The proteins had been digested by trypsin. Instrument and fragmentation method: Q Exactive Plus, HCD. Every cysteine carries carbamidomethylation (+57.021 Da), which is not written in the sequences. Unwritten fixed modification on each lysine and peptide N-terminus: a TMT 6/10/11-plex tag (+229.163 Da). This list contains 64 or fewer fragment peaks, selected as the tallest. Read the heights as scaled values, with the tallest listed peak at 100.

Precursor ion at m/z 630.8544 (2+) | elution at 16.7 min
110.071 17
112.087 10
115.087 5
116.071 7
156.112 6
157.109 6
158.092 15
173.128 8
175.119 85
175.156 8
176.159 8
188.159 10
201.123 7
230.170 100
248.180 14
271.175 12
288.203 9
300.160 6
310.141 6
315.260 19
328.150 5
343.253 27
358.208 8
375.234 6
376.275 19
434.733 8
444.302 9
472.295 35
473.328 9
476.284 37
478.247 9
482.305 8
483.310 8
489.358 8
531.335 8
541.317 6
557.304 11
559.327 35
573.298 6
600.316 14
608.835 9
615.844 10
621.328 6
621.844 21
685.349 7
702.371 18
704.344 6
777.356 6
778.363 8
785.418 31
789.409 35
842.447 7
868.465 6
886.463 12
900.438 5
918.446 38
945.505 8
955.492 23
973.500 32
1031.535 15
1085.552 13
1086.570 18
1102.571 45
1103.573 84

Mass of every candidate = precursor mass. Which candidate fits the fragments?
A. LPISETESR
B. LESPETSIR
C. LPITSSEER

B. Matches among the b and y ions: 4 for A, 14 for B and 4 for C.

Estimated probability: 99%
Annotation: 112.09 [imm(R-NH3)], 157.11 [y1-H2O], 158.09 [y1-NH3], 173.13 [int SI-CO], 175.12 [y1], 201.12 [int SI], 230.17 [whole tag], 271.18 [y2-NH3], 288.20 [y2], 310.14 [int PET-H2O], 315.26 [a1], 328.15 [int PET], 343.25 [b1], 358.21 [y3-NH3], 375.23 [y3], 444.30 [a2], 472.30 [b2], 476.28 [y4], 531.34 [a3], 541.32 [b3-H2O], 559.33 [b3], 621.84 [parent-H2O^2], 685.35 [y6-NH3], 702.37 [y6], 785.42 [b5], 789.41 [y7], 868.47 [b6-H2O], 886.46 [b6], 900.44 [y8-H2O], 918.45 [y8], 945.51 [a7], 955.49 [b7-H2O], 973.50 [b7], 1086.57 [b8]